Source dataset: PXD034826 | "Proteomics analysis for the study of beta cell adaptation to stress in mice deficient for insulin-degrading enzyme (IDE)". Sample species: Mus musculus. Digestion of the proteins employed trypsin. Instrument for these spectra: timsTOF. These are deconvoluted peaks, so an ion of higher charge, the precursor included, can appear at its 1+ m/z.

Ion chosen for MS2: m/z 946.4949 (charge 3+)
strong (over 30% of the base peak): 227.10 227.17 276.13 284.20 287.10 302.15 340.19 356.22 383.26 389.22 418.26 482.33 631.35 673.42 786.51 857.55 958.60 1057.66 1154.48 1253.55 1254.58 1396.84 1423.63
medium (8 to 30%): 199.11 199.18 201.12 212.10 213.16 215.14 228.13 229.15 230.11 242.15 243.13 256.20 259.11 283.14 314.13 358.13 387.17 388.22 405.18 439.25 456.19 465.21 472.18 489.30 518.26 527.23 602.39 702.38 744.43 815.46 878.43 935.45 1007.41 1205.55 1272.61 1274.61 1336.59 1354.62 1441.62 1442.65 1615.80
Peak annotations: y4 418.26 | y5 +A 489.30 | y6 +I 602.39 | y7 +A 673.42 | y8 +L 786.51 | y9 +A 857.55 | y10 +T 958.60 | y11 +V 1057.66 | y14 +PEI 1396.84 | b2 +[Carbamidomethyl]-ND 287.10 | b3 +A 358.13 | b4 +N 472.18 | b9 1007.41 | b10 +F 1154.48 | b11 +V 1253.55 | b12 +T 1354.62 | b13 +S 1441.62 | y4-NH3++ 201.12 | b12-H2O 1336.59 | b13-H2O 1423.63 | a2 259.11 | AGT-H2O internal 212.10 | AGT internal 230.11 | IAG internal 242.15 | ANP internal 283.14 | SPE internal 314.13 | PEI internal 340.19 | PEIV internal 439.25 | PETH internal 465.21
Peptide: [Carbamidomethyl]-NDANPETHAFVTSPEIVTALAIAGTLK 35%; ND[Carbamidomethyl]ANPETHAFVTSPEIVTALAIAGTLK 35%
The doubt is over which residue is modified.
Neutral mass: 2836.463 Da